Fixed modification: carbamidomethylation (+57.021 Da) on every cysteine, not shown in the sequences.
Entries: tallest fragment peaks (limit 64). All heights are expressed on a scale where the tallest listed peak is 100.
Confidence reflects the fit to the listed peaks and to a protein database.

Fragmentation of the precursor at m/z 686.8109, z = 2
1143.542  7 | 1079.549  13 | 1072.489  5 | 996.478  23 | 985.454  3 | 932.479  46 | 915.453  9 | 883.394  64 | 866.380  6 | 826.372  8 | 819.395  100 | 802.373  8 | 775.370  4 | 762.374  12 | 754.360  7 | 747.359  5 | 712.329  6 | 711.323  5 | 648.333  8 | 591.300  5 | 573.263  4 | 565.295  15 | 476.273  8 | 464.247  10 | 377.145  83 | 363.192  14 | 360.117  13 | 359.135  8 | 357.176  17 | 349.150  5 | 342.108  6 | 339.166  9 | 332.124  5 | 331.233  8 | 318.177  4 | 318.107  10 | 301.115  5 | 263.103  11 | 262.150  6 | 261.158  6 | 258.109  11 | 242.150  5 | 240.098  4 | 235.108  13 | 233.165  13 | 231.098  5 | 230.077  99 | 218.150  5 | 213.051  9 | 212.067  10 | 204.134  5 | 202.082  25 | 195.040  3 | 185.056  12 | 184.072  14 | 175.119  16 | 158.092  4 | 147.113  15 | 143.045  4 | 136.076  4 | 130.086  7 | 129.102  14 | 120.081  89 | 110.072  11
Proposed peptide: NDFLGNM[+15.9949]TTTSR - 99%
Mods: oxidation on M7 | Mass error: -1.2 ppm | Matched intensity: 73% | Bonds covered: 9 of 11 | Observed mass: 1371.607 Da | Order taken from the database: N1-D2
Fragment annotation:
- 175.119: y1
- 262.150: y2
- 464.247: y4
- 565.295: y5
- 712.329: y6
- 826.372: y7
- 883.394: y8
- 996.478: y9
- 1143.542: y10
- 230.077: b2
- 377.145: b3
- 158.092: y1-NH3
- 648.333: y6-CH4SO
- 762.374: y7-CH4SO
- 819.395: y8-CH4SO
- 932.479: y9-CH4SO
- 1079.549: y10-CH4SO
- 212.067: b2-H2O
- 213.051: b2-NH3
- 359.135: b3-H2O
- 360.117: b3-NH3
- 202.082: a2
- 349.150: a3
- 233.165: internal FL-CO
- 235.108: internal DF-CO
- 261.158: internal FL
- 263.103: internal DF
- 120.081: immonium F

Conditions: Species in the dataset: Spodoptera frugiperda and Trichoplusia ni. Enzymatic digestion was performed using trypsin. Note that fragments of known charge are reported as if singly charged.